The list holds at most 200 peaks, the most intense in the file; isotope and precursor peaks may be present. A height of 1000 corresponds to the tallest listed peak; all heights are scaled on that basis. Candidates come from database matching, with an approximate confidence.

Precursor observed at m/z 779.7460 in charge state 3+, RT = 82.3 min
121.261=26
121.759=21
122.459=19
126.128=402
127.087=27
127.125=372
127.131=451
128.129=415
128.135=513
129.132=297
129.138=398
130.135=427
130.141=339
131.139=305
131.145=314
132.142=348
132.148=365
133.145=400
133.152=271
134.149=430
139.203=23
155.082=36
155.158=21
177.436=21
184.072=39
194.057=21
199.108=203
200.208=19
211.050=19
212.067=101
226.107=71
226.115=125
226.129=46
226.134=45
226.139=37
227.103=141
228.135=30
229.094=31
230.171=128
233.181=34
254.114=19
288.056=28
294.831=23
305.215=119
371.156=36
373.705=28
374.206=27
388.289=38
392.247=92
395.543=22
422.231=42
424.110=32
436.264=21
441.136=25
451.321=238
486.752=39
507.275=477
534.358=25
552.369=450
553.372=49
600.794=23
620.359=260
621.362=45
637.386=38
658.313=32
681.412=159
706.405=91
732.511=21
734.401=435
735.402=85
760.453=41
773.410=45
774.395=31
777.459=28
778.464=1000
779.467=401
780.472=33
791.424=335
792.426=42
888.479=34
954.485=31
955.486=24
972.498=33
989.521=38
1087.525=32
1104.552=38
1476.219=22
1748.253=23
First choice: (+304.21)-SDLNGPTDNNNIPETK(+304.21)
Confidence: 99%
Alternatives: none close
PTMs: a TMTpro tag on the N-terminus and a TMTpro tag on K16
Formula: C86[13C]14H163N23[15N]4O36
Calculated monoisotopic mass: 2336.2105 Da
Precursor error: +2.4 ppm
Explained intensity: 77%
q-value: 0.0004
Protein match: Amyloid-beta A4 precursor protein-binding family A member 2 (Apba2, O35431)
Protein's organism: Rattus norvegicus
Neutral mass: 2336.216 Da
Order not shown by the fragments: N9-P13
Interpreted peaks:
tag reporter	128.14
b(2)	507.28
tag reporter	127.13
y(2)	552.37
b(4)	734.40
tag reporter	134.15
tag reporter	130.14
tag reporter	128.13
tag reporter	126.13
tag reporter	133.15
tag reporter	129.14
tag reporter	127.13
tag reporter	132.15
tag reporter	132.14
tag reporter	130.14
b(5)	791.42
tag reporter	131.15
tag reporter	131.14
tag reporter	129.13
tag reporter	133.15
b(3)	620.36
y(1)	451.32
int. PT	199.11
y(3)	681.41
int. PE	227.10
whole tag	305.22
b(1)	392.25
a(4)	706.41
b(4) isotope	735.40
y(2) isotope	553.37
b(3) isotope	621.36
b(5)-H2O	773.41
b(5) isotope	792.43
y(4)-H2O	760.45
b(8)	1104.55
b(7)	989.52
int. GP	155.08
int. GPTD	371.16
b(6)	888.48
b(7)-NH3	972.50
b(8)-NH3	1087.53
int. NN	229.09
b(5)-NH3	774.40
int. LN	228.14
int. GP-CO	127.09
y(2)-H2O	534.36

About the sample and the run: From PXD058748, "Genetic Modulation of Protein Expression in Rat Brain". Species of origin: Rattus norvegicus. Sample conditions: material: whole brain. The digestion used trypsin. MS2 spectra: HCD, acquired on Orbitrap Fusion.